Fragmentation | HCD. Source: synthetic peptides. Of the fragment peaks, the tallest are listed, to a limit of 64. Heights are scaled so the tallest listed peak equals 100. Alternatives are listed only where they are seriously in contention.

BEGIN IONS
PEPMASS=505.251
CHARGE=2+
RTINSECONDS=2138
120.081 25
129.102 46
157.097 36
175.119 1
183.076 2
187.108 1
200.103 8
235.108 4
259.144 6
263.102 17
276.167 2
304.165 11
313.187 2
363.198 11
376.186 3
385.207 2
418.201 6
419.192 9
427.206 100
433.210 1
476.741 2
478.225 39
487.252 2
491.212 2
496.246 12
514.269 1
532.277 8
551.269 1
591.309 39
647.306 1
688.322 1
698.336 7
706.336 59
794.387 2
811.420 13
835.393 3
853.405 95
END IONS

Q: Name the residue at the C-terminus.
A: R, that is, arginine.

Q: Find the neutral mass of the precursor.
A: The m/z less the proton mass (1.00728), all multiplied by 2, is 1008.487 Da.

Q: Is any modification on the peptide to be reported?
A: No modification to report.

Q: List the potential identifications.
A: GVFDLDSTR (high, 99%)

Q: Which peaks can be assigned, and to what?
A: {"175.119": "y1", "276.167": "y2", "363.198": "y3", "478.225": "y4", "591.309": "y5", "706.336": "y6", "853.405": "y7", "427.206": "y7^2", "476.741": "y8^2", "157.097": "b2", "304.165": "b3", "419.192": "b4", "532.277": "b5", "647.306": "b6", "688.322": "y6-18", "418.201": "y7-18^2", "514.269": "b5-18", "129.102": "a2", "496.246": "p-18^2", "235.108": "int FD-28", "263.102": "int FD", "376.186": "int FDL", "491.212": "int FDLD", "120.081": "F immonium"}